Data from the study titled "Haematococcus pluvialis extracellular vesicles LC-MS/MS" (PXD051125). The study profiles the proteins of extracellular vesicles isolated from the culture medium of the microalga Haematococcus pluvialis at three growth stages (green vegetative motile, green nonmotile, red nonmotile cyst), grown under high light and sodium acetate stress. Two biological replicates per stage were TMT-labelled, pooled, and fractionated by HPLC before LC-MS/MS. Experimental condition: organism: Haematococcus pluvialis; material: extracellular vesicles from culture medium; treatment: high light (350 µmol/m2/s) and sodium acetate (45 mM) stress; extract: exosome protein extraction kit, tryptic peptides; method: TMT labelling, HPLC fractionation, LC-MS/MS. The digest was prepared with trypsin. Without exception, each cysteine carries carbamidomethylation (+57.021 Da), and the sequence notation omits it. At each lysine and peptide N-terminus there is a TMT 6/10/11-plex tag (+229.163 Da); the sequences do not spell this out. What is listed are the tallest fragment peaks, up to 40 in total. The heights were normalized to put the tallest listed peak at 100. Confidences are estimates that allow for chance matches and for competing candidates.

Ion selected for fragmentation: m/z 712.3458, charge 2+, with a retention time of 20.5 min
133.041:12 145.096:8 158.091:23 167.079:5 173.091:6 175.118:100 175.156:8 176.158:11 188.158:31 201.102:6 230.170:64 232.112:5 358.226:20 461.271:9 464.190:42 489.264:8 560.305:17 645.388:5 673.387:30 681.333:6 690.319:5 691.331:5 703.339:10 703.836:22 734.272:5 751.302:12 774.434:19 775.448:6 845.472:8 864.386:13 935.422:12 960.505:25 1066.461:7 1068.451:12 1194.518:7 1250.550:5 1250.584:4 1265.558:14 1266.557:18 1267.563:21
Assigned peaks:
175.118 → y1 +R
464.190 → y3 +CE
751.302 → y6 +TAD
864.386 → y7 +I
935.422 → y8 +A
1066.461 → y9 +M
358.226 → b1 +Q
489.264 → b2 +M
560.305 → b3 +A
673.387 → b4 +I
774.434 → b5 +T
845.472 → b6 +A
960.505 → b7 +D
158.091 → y1-NH3
734.272 → y6-NH3
461.271 → a2
703.339 → p-H2O 2+
703.836 → p-NH3 2+
145.096 → internal-TA-CO
173.091 → internal-TA
133.041 → imm. C(cam)
230.170 → tag ion
Candidates, best first:
1) QMAITADCER (prob. 99%)
Formula: C54[13C]4H99N16[15N]O20S2
Calculated mass: 1422.6798 Da
Bond coverage: 8 of 9
Neutral mass: 1422.677 Da